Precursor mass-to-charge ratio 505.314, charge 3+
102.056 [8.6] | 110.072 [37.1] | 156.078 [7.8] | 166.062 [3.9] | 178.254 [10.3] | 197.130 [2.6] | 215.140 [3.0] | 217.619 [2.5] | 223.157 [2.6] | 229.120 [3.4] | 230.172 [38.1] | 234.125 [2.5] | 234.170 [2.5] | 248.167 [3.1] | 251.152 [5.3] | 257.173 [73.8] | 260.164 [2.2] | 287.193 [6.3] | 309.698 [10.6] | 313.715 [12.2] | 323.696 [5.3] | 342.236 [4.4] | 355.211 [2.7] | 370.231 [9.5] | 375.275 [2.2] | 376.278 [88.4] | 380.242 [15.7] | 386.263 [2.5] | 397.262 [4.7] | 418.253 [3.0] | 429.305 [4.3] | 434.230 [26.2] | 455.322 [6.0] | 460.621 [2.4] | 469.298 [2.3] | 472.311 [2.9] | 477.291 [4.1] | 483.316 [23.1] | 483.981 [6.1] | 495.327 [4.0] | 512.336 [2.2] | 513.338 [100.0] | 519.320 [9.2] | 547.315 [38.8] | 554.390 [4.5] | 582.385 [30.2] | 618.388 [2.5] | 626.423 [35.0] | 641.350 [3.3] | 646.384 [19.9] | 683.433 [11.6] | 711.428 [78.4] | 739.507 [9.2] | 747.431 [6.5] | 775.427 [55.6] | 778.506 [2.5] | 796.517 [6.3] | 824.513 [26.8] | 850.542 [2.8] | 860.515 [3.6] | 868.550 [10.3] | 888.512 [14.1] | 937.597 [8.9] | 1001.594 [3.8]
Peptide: [TMT6plex]-GM[Oxidation]LVEILHK[TMT6plex]
Confidence: confident, 99%
Next best: none
Modifications: a TMT 6/10/11-plex tag on the N-terminus, oxidation on M2 and a TMT 6/10/11-plex tag on K9; Molecular formula: C63[13C]8H122N14[15N]2O17S; Calculated monoisotopic mass: 1512.9104 Da; Bonds covered: 8 of 8; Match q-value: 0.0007; Source protein: Stage 0 sporulation protein A homolog (Dhaf_3869, B8FS97); Position in protein: 20-28; Species: Desulfitobacterium hafniense
Fragment assignments: {"102.056": "E immonium", "110.072": "H immonium", "223.157": "int(LH-CO)", "229.120": "int(VE)", "230.172": "intact tag", "251.152": "int(LH)", "257.173": "y2^2", "287.193": "b1", "313.715": "y3^2", "370.231": "b2-CH4SO", "376.278": "y1", "434.230": "b2", "483.316": "b3-CH4SO", "483.981": "p-CH4SO^3", "495.327": "y2-H2O", "513.338": "y2", "519.320": "a3", "547.315": "b3", "582.385": "b4-CH4SO", "618.388": "a4", "626.423": "y3", "646.384": "b4", "711.428": "b5-CH4SO", "739.507": "y4", "747.431": "a5", "775.427": "b5", "824.513": "b6-CH4SO", "850.542": "y5-H2O", "860.515": "a6", "868.550": "y5", "888.512": "b6", "937.597": "b7-CH4SO", "1001.594": "b7"}

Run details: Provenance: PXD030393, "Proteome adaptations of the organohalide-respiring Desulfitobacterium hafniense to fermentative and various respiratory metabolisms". Sampled organism(s): Desulfitobacterium hafniense DCB-2. Recorded for this sample: strain: DCB-2; material: cells; extract: OFF-Gel peptide fraction; fraction: 10. Proteins were cut into peptides with trypsin. The fragmentation method was HCD, and the measurements were made on Orbitrap Fusion Lumos.